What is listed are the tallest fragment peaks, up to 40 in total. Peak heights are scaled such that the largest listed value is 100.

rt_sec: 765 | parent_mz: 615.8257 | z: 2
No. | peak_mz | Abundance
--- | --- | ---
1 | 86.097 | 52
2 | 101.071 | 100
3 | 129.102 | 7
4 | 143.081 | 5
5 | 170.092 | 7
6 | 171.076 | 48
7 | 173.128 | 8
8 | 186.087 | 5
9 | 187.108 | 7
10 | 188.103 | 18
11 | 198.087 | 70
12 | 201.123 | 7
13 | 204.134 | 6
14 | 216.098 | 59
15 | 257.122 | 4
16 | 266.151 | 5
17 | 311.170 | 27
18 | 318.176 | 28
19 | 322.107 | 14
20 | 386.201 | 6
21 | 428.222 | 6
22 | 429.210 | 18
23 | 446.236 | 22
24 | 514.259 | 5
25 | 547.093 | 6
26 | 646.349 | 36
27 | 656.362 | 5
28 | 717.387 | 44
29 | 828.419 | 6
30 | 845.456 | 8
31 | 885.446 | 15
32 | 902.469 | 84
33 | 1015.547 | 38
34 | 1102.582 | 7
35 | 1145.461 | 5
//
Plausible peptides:
#1 [+57.0215]-ASLGQASIQNGK	strong, 90%
PTMs: carbamidomethylation on the N-terminus | Calculated mass: 1229.6364 Da | Matched intensity: 88% | Bond coverage: 9 of 11 | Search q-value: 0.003 | From protein: Serine/threonine-protein kinase MARK2 (MARK2, Q7KZI7) | Organism: Homo sapiens | Residues the ladder does not order: S7-I8, G11-K12
Labelled peaks:
  86.097 imm(L/I)
  101.071 a1
  129.102 y1-H2O
  173.128 int SL-CO
  186.087 int GQ
  187.108 y2-NH3
  188.103 a2
  198.087 b2-H2O
  201.123 int SL
  204.134 y2
  216.098 b2
  257.122 int GQA
  311.170 b3-H2O
  318.176 y3
  386.201 b4
  428.222 y4-H2O
  429.210 y4-NH3
  446.236 y4
  514.259 b5
  646.349 y6
  717.387 y7
  828.419 y8-NH3
  845.456 y8
  885.446 y9-NH3
  902.469 y9
  1015.547 y10
  1102.582 y11

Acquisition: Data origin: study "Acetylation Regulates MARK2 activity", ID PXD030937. The sample comes from Homo sapiens. Sample details: strain: 293A; material: immunopurified MARK2 gel band from transfected cells; genotype: MARK2-K82R (kinase inactive) overexpression. The peptides come from proteins digested with trypsin. Instrument used: Q Exactive HF. Fragmentation used: HCD.